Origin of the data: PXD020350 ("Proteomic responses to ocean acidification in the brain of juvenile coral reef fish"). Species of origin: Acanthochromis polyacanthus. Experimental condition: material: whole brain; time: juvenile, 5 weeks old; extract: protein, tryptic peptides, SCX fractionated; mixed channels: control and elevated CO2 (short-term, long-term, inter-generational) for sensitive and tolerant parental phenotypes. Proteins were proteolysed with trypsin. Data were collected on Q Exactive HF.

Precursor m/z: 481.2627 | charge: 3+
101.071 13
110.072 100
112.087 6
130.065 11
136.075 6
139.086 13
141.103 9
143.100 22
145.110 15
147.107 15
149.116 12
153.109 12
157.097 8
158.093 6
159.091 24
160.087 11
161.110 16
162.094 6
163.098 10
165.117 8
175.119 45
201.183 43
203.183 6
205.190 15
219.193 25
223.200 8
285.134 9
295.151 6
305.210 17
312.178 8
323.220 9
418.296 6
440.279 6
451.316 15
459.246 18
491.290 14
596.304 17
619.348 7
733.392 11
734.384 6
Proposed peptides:
* (itraq8)-WQNIHFHR: 99%
Modifications: an iTRAQ 8-plex tag on the N-terminus; Molecular formula: C60[13C]7H96N21[15N]O14; Share of listed intensity explained: 49%; Cleavages seen: 7 of 7; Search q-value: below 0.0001; Observed mass: 1440.766 Da; Order not fixed by the main ion series: none
Peak labels:
101.071 13 immonium Q
110.072 100 immonium H
112.087 6 immonium R-NH3
130.065 11 n/a
136.075 6 n/a
139.086 13 n/a
141.103 9 n/a
143.100 22 n/a
145.110 15 n/a
147.107 15 n/a
149.116 12 n/a
153.109 12 n/a
157.097 8 n/a
158.093 6 y1-NH3
159.091 24 immonium W
160.087 11 n/a
161.110 16 n/a
162.094 6 n/a
163.098 10 n/a
165.117 8 n/a
175.119 45 y1
201.183 43 n/a
203.183 6 n/a
205.190 15 n/a
219.193 25 n/a
223.200 8 n/a
285.134 9 int. HF
295.151 6 y2-NH3
305.210 17 cleaved tag
312.178 8 y2
323.220 9 n/a
418.296 6 n/a
440.279 6 n/a
451.316 15 n/a
459.246 18 y3
491.290 14 b1
596.304 17 y4
619.348 7 b2
733.392 11 b3
734.384 6 n/a